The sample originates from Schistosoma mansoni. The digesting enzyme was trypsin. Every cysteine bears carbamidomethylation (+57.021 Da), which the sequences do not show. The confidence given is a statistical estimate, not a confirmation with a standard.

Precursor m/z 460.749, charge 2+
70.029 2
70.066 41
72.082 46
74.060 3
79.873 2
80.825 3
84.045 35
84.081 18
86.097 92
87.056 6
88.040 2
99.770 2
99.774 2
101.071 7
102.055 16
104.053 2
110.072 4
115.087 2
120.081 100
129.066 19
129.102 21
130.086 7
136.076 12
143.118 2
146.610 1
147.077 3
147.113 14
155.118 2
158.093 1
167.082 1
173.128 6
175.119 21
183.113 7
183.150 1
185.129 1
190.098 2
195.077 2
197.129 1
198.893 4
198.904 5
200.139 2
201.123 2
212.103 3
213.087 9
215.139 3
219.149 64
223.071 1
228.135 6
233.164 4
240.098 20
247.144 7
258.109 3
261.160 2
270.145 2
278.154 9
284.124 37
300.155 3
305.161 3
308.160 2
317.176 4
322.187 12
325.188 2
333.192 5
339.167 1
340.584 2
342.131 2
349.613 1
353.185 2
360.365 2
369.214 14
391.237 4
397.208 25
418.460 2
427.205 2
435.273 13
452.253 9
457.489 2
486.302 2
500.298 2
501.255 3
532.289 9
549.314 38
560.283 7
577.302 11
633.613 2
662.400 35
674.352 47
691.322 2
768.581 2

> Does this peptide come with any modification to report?
No, nothing to report.

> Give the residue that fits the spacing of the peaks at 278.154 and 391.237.
Here the gap is 113.083, a match for leucine or isoleucine (L/I) with its residue mass of 113.084.

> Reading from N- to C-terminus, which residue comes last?
That is lysine (K).

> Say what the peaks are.
147.113	y1
278.154	y2
391.237	y3
577.302	y5
674.352	y6
247.144	b2
129.102	y1-H2O
130.086	y1-NH3
219.149	a2
185.129	int. AL
197.129	int. VP
213.087	int. PD
284.124	int. PDA
300.155	int. DAL
397.208	int. PDAL
70.066	imm P
72.082	imm V
84.081	imm K-NH3
86.097	imm L/I
88.040	imm D
104.053	imm M
120.081	imm F

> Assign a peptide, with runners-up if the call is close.
FVPDALMK
ID confidence: fairly confident, 95%

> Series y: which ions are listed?
y1, y2, y3, y5 and y6.

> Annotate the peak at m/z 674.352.
Identity of m/z 674.352: y6 - the last 6 residues (PDALMK), charge 1+.

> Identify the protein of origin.
NAD(P)H-hydrate epimerase (G4V655), residues 211 to 218 (other genes whose proteins hold it: 1).